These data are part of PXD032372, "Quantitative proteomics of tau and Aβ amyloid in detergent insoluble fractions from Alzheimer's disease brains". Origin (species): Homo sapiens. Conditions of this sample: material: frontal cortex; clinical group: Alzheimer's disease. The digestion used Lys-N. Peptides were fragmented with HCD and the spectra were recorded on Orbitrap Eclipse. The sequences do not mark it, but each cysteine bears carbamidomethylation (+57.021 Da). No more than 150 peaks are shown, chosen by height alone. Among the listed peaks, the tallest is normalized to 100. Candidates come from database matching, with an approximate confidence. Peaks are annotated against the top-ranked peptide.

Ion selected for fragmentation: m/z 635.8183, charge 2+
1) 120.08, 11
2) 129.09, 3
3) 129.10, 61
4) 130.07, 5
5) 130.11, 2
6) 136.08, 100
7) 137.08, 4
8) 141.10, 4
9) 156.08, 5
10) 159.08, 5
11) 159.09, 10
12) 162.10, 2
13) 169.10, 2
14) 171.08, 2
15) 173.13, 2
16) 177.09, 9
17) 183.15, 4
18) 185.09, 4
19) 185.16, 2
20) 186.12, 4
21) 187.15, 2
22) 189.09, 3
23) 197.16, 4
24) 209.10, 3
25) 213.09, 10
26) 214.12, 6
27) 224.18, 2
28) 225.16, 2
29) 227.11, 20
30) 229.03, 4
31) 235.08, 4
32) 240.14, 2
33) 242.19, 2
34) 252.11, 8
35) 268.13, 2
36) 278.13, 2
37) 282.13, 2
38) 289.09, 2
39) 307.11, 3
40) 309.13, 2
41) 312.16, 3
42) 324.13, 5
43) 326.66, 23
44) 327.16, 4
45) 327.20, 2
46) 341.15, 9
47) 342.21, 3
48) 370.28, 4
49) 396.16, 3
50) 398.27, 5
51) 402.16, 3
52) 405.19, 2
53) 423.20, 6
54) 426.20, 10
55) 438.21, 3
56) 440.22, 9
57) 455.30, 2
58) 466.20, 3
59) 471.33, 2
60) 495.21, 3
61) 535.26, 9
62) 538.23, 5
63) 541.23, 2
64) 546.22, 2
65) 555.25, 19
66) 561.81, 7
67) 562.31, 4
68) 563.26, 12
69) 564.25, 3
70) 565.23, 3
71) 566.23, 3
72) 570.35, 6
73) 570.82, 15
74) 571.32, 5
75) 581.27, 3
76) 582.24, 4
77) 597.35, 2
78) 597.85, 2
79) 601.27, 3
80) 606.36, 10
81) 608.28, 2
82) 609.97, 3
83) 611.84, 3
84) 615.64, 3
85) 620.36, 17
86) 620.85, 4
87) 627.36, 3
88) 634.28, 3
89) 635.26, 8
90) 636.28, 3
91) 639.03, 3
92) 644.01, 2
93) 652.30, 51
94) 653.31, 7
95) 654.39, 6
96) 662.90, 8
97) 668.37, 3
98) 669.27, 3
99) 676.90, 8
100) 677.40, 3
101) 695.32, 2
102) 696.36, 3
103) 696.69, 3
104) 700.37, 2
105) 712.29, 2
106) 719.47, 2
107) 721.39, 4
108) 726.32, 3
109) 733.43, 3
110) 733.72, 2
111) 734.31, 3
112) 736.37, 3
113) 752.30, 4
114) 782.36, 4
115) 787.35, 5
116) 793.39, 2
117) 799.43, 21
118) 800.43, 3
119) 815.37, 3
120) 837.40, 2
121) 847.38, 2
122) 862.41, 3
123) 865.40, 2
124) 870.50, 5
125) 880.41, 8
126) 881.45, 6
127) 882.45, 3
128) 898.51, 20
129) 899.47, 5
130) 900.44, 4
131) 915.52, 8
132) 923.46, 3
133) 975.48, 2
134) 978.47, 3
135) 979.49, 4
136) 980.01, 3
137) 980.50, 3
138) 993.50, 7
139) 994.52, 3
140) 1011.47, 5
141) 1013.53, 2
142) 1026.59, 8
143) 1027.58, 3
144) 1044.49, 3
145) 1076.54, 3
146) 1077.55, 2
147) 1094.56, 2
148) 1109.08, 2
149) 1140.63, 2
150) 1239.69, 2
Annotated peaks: y2 +SA = 177.09, y3 +T = 278.13, y6 +GSI = 535.26, b6 = 736.37, b7 +G = 793.39, b8 +S = 880.41, b9 +I = 993.50, b10 +T = 1094.56, y2-H2O = 159.08, b2-H2O = 240.14, b8-H2O = 862.41, b9-H2O = 975.48, b10-H2O = 1076.54, Imm-F = 120.08, b10-H2O 13C = 1077.55
Best candidate: KEFSPFGSITSA
Estimated confidence: 0.90
Modified residues: none | Molecular formula: C58H87N13O19 | Theoretical neutral mass: 1269.6241 Da | Mass error: -1.6 ppm | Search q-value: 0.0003 | Precursor neutral mass: 1269.622 Da
Likely also present: KLGVTANDVKNVIIWGNHSSTQYPDVNHA (5+), giving y2 = 227.11, b2 = 242.19, y3 = 341.15, b4 = 398.27, y4 = 440.22, y5 = 555.25, b6 = 570.35, y6 = 652.30, b8 = 799.43, y7 = 815.37, b10 = 1026.59, b11 = 1140.63, b12 = 1239.69